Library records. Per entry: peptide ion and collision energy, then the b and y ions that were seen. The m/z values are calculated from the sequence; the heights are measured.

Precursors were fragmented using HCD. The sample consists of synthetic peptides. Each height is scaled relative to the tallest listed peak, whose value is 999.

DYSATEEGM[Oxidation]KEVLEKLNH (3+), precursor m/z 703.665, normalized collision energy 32
156.077 999 y1
270.120 330 y2
279.098 589 b2
366.130 230 b3
377.216 50 y6^2
383.204 150 y3
426.751 40 y7^2
437.167 40 b4
511.299 190 y4
538.214 30 b5
555.319 50 y9^2
640.341 190 y5
657.348 160 y11^2
721.869 190 y12^2
753.425 260 y6
786.390 240 y13^2
836.914 390 y14^2
852.494 110 y7
872.433 340 y15^2
915.949 759 y16^2
981.536 80 y8
1109.631 50 y9
1257.494 30 b11

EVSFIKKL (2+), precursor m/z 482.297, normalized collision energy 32
132.102 200 y1
229.118 325 b2
260.197 724 y2
316.150 50 b3
324.726 150 y5^2
368.242 500 y6^2
388.292 774 y3
416.750 175 b7^2
417.776 125 y7^2
463.219 25 b4
501.376 450 y4
648.444 250 y5
735.476 999 y6
832.493 225 b7
834.545 50 y7

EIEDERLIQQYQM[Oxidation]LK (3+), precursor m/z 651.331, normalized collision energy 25
147.113 60 y1
243.134 140 b2
260.197 40 y2
349.681 30 y5^2
407.232 80 y3
413.710 20 y6^2
477.739 70 y7^2
534.281 20 y8^2
535.291 130 y4
563.791 10 b9^2
668.874 80 y10^2
698.354 310 y5
733.395 220 y11^2
790.909 430 y12^2
826.413 320 y6
855.430 999 y13^2
885.431 50 b7
911.972 40 y14^2
954.471 250 y7
998.515 40 b8
1067.555 20 y8

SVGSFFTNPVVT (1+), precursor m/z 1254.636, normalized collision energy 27
187.108 20 b2
219.134 80 y2
244.129 20 b3
318.202 20 y3
331.161 60 b4
415.255 999 y4
478.230 160 b5
529.298 440 y5
625.298 180 b6
630.346 130 y6
726.346 230 b7
840.389 769 b8
924.483 40 y8
937.441 180 b9
1036.510 420 b10
1068.536 60 y10
1135.578 569 b11

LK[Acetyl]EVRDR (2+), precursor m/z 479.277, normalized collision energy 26
175.119 929 y1
273.161 160 y4^2
284.197 599 b2
290.146 30 y2
413.239 120 b3
422.735 210 y6^2
545.315 120 y4
674.358 150 y5
783.436 999 b6
844.464 40 y6

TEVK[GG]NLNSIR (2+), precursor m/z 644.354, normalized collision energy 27
175.119 210 y1
231.098 669 b2
288.203 110 y2
330.166 150 b3
375.235 240 y3
479.775 280 y7^2
489.278 310 y4
529.309 899 y8^2
572.304 150 b4
602.362 210 y5
716.405 999 y6
799.431 130 b6
958.543 709 y7
1057.611 519 y8
1113.590 100 b9

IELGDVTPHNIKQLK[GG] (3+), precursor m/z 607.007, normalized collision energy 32
243.134 999 b2
261.156 539 y1
356.218 60 b3
374.240 340 y2
497.793 200 y7^2
502.298 70 y3
546.320 539 y8^2
596.844 130 y9^2
630.393 220 y4
646.378 150 y10^2
703.891 160 y11^2
723.391 70 b13^2
732.402 509 y12^2
743.477 80 y5
779.933 120 b14^2
788.944 589 y13^2
853.465 200 y14^2
857.520 170 y6
994.579 100 y7
1091.632 719 y8
1192.680 100 y9
1317.716 40 b12

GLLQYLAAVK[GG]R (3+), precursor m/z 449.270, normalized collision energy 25
171.113 420 b2
175.119 100 y1
209.132 10 y2^2
258.666 100 y3^2
284.197 150 b3
294.185 180 y4^2
329.703 160 y5^2
386.245 80 y6^2
412.255 80 b4
417.257 450 y2
467.777 250 y7^2
516.325 529 y3
531.806 220 y8^2
575.319 200 b5
587.362 829 y4
588.348 729 y9^2
658.399 999 y5
688.403 80 b6
759.440 80 b7
771.484 310 y6
830.477 30 b8
934.547 470 y7

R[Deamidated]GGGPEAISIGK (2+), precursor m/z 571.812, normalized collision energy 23
147.113 70 y1
204.134 729 y2
215.114 70 b2
272.135 30 b3
317.218 170 y3
329.157 50 b4
404.250 999 y4
407.737 410 y8^2
436.248 170 y9^2
464.759 250 y10^2
493.269 230 y11^2
517.334 360 y5
588.372 320 y6
717.414 60 y7
739.373 30 b8
814.467 480 y8
871.488 150 y9
928.510 190 y10
939.489 20 b10
985.531 150 y11

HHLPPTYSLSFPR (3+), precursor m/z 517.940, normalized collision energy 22
175.119 20 y1
243.135 90 b4^2
272.172 70 y2
275.125 100 b2
291.661 40 b5^2
310.182 60 y5^2
342.185 110 b6^2
353.698 60 y6^2
388.209 140 b3
419.240 190 y3
423.716 130 b7^2
435.229 80 y7^2
467.233 320 b8^2
485.262 20 b4
506.272 999 y4
523.775 80 b9^2
567.291 80 b10^2
582.806 120 y10^2
619.356 320 y5
683.362 200 b6
706.388 420 y6
846.426 110 b7
869.452 170 y7
933.458 90 b8
970.499 30 y8